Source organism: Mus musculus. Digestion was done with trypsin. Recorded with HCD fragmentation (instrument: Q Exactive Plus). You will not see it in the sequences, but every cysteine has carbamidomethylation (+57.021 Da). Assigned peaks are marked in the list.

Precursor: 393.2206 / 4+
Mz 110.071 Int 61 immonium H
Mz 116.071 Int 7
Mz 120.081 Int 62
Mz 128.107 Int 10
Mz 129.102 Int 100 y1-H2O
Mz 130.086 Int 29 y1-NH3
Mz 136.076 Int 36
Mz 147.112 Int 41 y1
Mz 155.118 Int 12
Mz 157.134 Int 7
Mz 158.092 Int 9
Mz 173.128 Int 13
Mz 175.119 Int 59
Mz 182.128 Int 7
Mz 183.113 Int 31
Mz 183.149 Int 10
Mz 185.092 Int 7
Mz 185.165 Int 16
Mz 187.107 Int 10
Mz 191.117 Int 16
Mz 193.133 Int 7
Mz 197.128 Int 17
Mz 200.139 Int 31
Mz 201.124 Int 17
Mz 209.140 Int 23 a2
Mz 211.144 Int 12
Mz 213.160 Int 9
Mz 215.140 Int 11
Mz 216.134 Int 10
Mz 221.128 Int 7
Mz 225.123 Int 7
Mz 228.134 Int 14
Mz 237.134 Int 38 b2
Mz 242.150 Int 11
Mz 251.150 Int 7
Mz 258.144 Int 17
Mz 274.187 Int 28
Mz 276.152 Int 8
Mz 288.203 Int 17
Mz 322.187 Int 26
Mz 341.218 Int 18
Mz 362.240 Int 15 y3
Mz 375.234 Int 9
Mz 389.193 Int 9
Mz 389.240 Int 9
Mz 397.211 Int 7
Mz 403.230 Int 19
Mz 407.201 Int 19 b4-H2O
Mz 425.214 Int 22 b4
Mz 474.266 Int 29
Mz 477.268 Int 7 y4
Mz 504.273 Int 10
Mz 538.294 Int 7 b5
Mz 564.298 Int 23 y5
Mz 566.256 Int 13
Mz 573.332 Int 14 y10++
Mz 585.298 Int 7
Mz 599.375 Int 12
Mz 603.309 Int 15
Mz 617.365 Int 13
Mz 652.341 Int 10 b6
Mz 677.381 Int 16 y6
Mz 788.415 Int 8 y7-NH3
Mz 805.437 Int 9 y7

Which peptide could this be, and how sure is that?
{"HVSTLNIQLSDSKK": 0.99}
Probably co-isolated: IVQMTEAEVR (3+), giving 175.119 y1; 213.160 b2; 274.187 y2; 341.218 b3; 403.230 y3; 474.266 y4; 603.309 y5